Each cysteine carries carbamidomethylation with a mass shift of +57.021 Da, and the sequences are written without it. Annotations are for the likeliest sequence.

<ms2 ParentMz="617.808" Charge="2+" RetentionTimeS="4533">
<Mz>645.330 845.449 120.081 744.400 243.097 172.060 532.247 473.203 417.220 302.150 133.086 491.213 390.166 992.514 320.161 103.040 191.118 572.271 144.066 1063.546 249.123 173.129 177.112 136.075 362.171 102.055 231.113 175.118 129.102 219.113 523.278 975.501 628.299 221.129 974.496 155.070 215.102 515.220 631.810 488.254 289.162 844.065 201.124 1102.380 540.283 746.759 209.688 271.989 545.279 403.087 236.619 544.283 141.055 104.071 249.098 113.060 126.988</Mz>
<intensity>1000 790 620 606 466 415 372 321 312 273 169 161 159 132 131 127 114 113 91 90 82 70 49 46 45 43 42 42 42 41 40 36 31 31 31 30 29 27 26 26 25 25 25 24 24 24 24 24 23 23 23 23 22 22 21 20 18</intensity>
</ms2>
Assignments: imm E (102.055); imm F (120.081); a1 (144.066); b1 (172.060); int. TV-CO (173.129); y1 (175.118); int. AF-CO (191.118); int. TV (201.124); a2 (215.102); int. AF (219.113); int. FT-CO (221.129); int. FT-H2O (231.113); b2 (243.097); int. FT (249.123); y2 (289.162); int. AFT-H2O (302.150); int. AFT (320.161); a3 (362.171); b3 (390.166); y3 (417.220); b4-H2O (473.203); b4 (491.213); y4-NH3 (515.220); y9-H2O(2+) (523.278); y4 (532.247); b5-H2O (572.271); y5-NH3 (628.299); y5 (645.330); y6 (744.400); y7 (845.449); y8-H2O (974.496); y8-H2O iso1 (975.501); y8 (992.514); y9 (1063.546)
First choice: (ac)-EAFTVIDQNR (99%)
Mods: acetylation on the N-terminus; Theoretical neutral mass: 1233.5990 Da; Explained intensity: 89%; Backbone bonds with an ion: 9 of 9; Source protein: Myosin regulatory light chain 11 (MYL11, Q96A32); Residues: 32-41

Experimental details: The analysed material came from Homo sapiens. Recorded for this sample: strain: HCC1937; material: cells; extract: HLA class I bound peptides (immunoprecipitation); method: Q Exactive. Fragmentation: HCD.